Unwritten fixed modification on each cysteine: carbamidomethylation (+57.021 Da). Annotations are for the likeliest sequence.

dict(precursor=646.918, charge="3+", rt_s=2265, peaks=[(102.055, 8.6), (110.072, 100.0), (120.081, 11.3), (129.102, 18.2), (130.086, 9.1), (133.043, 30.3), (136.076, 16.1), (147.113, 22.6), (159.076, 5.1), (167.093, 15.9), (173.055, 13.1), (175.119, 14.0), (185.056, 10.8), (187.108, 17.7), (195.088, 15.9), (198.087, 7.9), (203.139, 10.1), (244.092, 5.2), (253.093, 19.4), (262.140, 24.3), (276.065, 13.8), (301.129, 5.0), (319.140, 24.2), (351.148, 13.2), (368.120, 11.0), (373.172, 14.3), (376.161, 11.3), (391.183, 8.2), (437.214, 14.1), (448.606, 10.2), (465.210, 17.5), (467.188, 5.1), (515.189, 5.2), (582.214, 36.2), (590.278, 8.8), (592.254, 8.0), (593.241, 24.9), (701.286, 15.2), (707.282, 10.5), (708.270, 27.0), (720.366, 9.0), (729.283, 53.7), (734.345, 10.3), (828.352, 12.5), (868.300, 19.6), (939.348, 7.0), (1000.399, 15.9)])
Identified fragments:
y1 147.113
y2 262.140
y3 391.183
y5 593.241
y6 708.270
y7 868.300
b4 467.188
b5 582.214
b6 729.283
b7 828.352
b9 1000.399
y1-H2O 129.102
y1-NH3 130.086
y3-H2O 373.172
a2 187.108
a6 701.286
internal GD 173.055
internal GDA 244.092
internal DH 253.093
internal CD 276.065
internal DHD 368.120
internal DHDF 515.189
imm H 110.072
imm F 120.081
imm C(cam) 133.043
Match: DVDHDFVGDACDSDQ(+0.98)DK
Match probability: 99%
Competing matches: none close
Elemental formula: C77H111N21O36S | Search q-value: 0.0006 | Protein match: Cartilage oligomeric matrix protein (COMP, F6U3D3) | Location: 424-440 | Taxon: Equus caballus | Precursor neutral mass: 1937.732 Da

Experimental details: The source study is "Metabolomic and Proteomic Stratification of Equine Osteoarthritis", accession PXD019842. The sample comes from Equus caballus. Experimental condition: material: synovial fluid; extract: ProteoMiner depleted. Proteolysis was carried out with trypsin. The instrument in this experiment was Q Exactive.